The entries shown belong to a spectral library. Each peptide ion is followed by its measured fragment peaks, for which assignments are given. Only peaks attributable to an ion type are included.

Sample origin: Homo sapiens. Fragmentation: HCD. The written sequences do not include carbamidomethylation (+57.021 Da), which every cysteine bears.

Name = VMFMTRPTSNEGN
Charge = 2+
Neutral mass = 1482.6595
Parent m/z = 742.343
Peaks
120.0817, 106 <imm(F)>; 133.0616, 156 <y1>; 173.0573, 97 <y2-NH3>; 190.0843, 141 <y2>
203.1228, 999 <a2>; 231.1183, 576 <b2>; 251.1218, 116 <int. MF-CO>; 279.1195, 77 <int. MF>
378.1872, 305 <b3>; 529.2325, 87 <int. PTSNE>; 718.3088, 152 <y7>; 766.3860, 335 <b6>
874.4174, 120 <y8>; 964.4930, 118 <b8>; 975.4575, 457 <y9>; 1089.4629, 130 <y10-NH3>
1106.4971, 399 <y10>; 1165.5654, 104 <b10>; 1236.5446, 359 <y11-NH3>; 1253.5549, 730 <y11>
1294.5951, 123 <b11>
Est. probability: 99%

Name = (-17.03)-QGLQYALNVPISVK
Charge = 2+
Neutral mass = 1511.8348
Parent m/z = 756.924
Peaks
101.0710, 248 <imm(Q)>; 129.1021, 155 <y1-H2O>; 130.0858, 118 <y1-NH3>; 136.0754, 185 <imm(Y)>
147.1124, 252 <y1>; 183.1489, 143 <int. PI-CO>; 201.1227, 88 <int. IS>; 211.1437, 111 <int. PI>
228.1337, 90 <int. LN>; 242.1492, 207 <int. LQ>; 254.1493, 272 <a3>; 282.1441, 426 <b3>
298.1747, 132 <int. PIS>; 299.1706, 554 <int. GLQ>; 333.2129, 292 <y3>; 382.2085, 97 <a4>
410.2022, 900 <b4>; 543.3488, 999 <y5>; 545.2703, 101 <a5>; 573.2650, 537 <b5>
642.4155, 141 <y6>; 644.3011, 231 <b6>; 869.5436, 320 <y8>; 940.5800, 348 <y9>
970.5014, 87 <b9>; 1103.6426, 161 <y10>
Est. probability: 99%